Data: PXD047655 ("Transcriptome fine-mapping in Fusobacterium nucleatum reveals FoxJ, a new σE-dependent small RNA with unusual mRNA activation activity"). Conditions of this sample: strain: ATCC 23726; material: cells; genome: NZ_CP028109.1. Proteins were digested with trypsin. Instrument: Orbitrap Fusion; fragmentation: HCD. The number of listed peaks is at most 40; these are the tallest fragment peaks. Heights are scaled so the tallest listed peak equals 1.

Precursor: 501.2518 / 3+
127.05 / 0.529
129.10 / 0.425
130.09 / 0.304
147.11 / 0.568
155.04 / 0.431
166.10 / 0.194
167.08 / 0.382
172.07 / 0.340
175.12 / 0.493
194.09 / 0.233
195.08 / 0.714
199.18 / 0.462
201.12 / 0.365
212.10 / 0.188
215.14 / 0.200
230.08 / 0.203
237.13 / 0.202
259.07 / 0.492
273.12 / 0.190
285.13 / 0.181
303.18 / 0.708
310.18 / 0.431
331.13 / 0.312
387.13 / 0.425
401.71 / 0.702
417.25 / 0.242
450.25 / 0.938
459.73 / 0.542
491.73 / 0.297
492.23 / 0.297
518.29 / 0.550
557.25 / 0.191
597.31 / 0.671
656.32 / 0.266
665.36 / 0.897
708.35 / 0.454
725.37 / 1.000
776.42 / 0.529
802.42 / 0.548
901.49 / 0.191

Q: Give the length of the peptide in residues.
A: 14 residues long.

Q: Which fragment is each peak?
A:
mz,ion
147.11,y1
417.25,y4
518.29,y5
665.36,y6
802.42,y7
401.71,y7++
901.49,y8
172.07,b2
273.12,b3
129.10,y1-H2O
130.09,y1-NH3
155.04,b2-NH3
331.13,internal TND

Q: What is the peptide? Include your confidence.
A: GNTNDVVHFTGNVK (very strong)
Likely also present: QM[Oxidation]QFFGAR (2+, m/z 500.74): y1 175.12, y3 303.18, y4 450.25, y5 597.31, y6 725.37